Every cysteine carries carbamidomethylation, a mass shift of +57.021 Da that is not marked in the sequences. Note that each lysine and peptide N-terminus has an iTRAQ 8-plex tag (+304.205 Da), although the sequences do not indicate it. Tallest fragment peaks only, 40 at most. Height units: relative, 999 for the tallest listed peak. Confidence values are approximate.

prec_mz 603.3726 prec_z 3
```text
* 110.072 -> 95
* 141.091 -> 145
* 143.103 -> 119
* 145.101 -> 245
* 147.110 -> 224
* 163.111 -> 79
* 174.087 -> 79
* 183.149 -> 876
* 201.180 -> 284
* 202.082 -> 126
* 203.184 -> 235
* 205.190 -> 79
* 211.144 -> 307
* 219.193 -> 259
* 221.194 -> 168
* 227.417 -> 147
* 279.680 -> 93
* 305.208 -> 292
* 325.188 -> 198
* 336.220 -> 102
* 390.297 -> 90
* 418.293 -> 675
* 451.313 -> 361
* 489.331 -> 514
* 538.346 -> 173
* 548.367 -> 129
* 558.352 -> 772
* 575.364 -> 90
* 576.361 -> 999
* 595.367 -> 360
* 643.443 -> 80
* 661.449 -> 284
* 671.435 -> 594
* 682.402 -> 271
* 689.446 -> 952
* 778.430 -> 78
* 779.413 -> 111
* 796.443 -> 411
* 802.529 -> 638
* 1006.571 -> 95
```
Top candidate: IASLLPINSGSK
Est. probability: 0.99
Modifications: only the fixed ones
Monoisotopic mass: 1807.1029 Da
Share of listed intensity explained: 78%
Bond coverage: 10 of 11
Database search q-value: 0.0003
Assigned peaks:
```text
* 110.072 -> 95 (?)
* 141.091 -> 145 (?)
* 143.103 -> 119 (?)
* 145.101 -> 245 (?)
* 147.110 -> 224 (?)
* 163.111 -> 79 (?)
* 174.087 -> 79 (int(NS-CO))
* 183.149 -> 876 (int(LP-CO))
* 201.180 -> 284 (?)
* 202.082 -> 126 (int(NS))
* 203.184 -> 235 (?)
* 205.190 -> 79 (?)
* 211.144 -> 307 (int(LP))
* 219.193 -> 259 (?)
* 221.194 -> 168 (?)
* 227.417 -> 147 (?)
* 279.680 -> 93 (?)
* 305.208 -> 292 (whole tag)
* 325.188 -> 198 (?)
* 336.220 -> 102 (?)
* 390.297 -> 90 (a1)
* 418.293 -> 675 (b1)
* 451.313 -> 361 (y1)
* 489.331 -> 514 (b2)
* 538.346 -> 173 (y2)
* 548.367 -> 129 (a3)
* 558.352 -> 772 (b3-H2O)
* 575.364 -> 90 (?)
* 576.361 -> 999 (b3)
* 595.367 -> 360 (y3)
* 643.443 -> 80 (?)
* 661.449 -> 284 (a4)
* 671.435 -> 594 (b4-H2O)
* 682.402 -> 271 (y4)
* 689.446 -> 952 (b4)
* 778.430 -> 78 (y5-H2O)
* 779.413 -> 111 (y5-NH3)
* 796.443 -> 411 (y5)
* 802.529 -> 638 (b5)
* 1006.571 -> 95 (y7)
```

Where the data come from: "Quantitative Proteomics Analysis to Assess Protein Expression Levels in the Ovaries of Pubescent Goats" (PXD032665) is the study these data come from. Derived from Capra hircus. Conditions of this sample: strain: Anhui white goat; material: ovary; itraq mix: prepubertal and pubertal ovaries. Proteins were proteolysed with trypsin. Which instrument? Q Exactive HF.